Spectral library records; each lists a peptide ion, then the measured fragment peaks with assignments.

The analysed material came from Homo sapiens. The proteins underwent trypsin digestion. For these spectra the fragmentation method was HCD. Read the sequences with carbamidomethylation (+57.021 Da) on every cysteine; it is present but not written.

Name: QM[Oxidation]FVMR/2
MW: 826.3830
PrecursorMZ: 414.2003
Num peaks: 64
112.087 11 R-NH3 immonium
115.087 11
116.071 15
120.081 139 F immonium
129.103 34
136.076 38
139.087 41
147.113 11
158.093 49 y1-NH3
166.098 89
167.070 11
167.082 241
174.070 35
175.119 273 y1
178.050 61
184.109 28
186.124 13
194.093 73
195.077 454
203.121 18 internal VM-CO
204.135 58
212.104 17 b2-CH4SO
219.150 75 internal FV-CO
230.096 18
231.080 24
231.116 12 internal VM
246.127 11
247.145 35 internal FV
258.091 34 b2-H2O
259.075 339 b2-NH3
276.102 21 b2
276.652 13 y4^2+
287.151 49
289.133 113 y2-NH3
306.160 446 y2
308.159 12
314.150 70
317.219 45
318.172 31
328.200 18
341.163 15
342.145 30
373.195 481
378.148 46
388.201 21 y3-NH3
396.189 15
405.193 299 parent-H2O^2+
405.232 212 y3
406.144 126 b3-NH3
440.230 27
441.223 12
476.236 13
477.221 25
480.282 27
504.228 44 b4-H2O
504.297 13
505.219 14
535.271 39 y4-NH3
551.320 30
552.298 999 y4
562.281 22
571.271 12
635.342 72
699.334 34 y5
Posterior probability: 0.99

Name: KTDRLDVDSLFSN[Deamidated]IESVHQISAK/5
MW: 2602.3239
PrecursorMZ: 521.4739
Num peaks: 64
110.072 60 H immonium
120.081 999 F immonium
129.103 152 y1-H2O
130.087 60 y1-NH3
147.113 101 y1
157.061 39
175.072 41 internal DS-CO
201.124 142 y2-NH3
203.067 74 internal DS
207.113 45
218.150 73 y2
229.119 50 internal LD
243.135 50 internal IE
299.062 98
301.059 118
305.183 143 y3
316.150 59 internal DSL
342.196 86 y6^2+
350.135 47 internal FSN[Deamidated]
365.199 64 b6^2+
414.733 53 b7^2+
417.036 63
418.267 67 y4
435.249 124 y8^2+
445.194 44 internal SN[Deamidated]IE
463.242 46 b8-H2O^2+
463.737 55 b8-NH3^2+
466.230 50
472.247 126 b8^2+
487.292 44
490.762 185 y9-H2O^2+
499.768 208 y9^2+
501.764 52
506.758 201 b9-H2O^2+
515.763 439 b9^2+
529.299 46 y5-NH3
546.329 125 y5
547.321 40
549.302 79
556.310 229 y10^2+
558.308 310
563.303 185 b10-H2O^2+
572.305 494 b10^2+
613.824 217 y11^2+
645.841 73 b11^2+
648.336 50 y12-H2O^2+
657.340 410 y12^2+
683.385 252 y6
721.867 45 y13-H2O^2+
722.368 50 y13-NH3^2+
729.392 65 b6
730.874 86 y13^2+
746.873 70 b13^2+
782.455 82 y7
815.392 49
828.461 39 b7
869.485 190 y8
902.418 46
943.488 68 b8
998.529 162 y9
1009.501 41
1012.506 106 b9-H2O
1030.517 90 b9
1143.593 42
Posterior probability: 0.99